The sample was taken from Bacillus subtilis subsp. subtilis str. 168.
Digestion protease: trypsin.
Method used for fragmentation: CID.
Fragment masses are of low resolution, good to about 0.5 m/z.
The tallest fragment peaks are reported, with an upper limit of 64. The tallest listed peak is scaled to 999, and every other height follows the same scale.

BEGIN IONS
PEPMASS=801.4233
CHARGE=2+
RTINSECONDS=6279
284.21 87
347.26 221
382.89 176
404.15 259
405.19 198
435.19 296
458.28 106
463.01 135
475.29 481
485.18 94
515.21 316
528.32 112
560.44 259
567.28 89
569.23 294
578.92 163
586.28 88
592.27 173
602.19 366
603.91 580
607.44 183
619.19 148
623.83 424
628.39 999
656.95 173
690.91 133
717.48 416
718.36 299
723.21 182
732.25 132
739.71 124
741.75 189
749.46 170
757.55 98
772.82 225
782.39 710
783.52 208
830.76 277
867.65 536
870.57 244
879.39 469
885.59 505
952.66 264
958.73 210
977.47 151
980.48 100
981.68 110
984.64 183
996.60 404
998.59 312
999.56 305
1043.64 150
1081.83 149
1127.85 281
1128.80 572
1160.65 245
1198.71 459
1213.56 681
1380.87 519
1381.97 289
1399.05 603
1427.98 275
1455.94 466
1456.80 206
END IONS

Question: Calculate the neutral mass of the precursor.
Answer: With 1.00728 as the proton mass, (m/z − 1.00728) × 2 = 1600.832 Da.

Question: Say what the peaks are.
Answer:
ion	m/z
y4	404.15
y5 +A	475.29
y7 +LE	717.48
y8 +L	830.76
y9 +Q	958.73
y11 +SD	1160.65
b8	885.59
b9 +L	998.59
b10 +E	1127.85
b11 +A	1198.71
b13 +TV	1399.05
b14 +G	1455.94
y5-NH3	458.28
y6-H2O	586.28
b9-NH3	981.68
b13-H2O	1380.87
b13-H2O 13C	1381.97
b14 13C	1456.80

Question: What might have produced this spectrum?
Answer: ISLQSDQLLEATVGQ
ID confidence: 99%
Close rivals: none in contention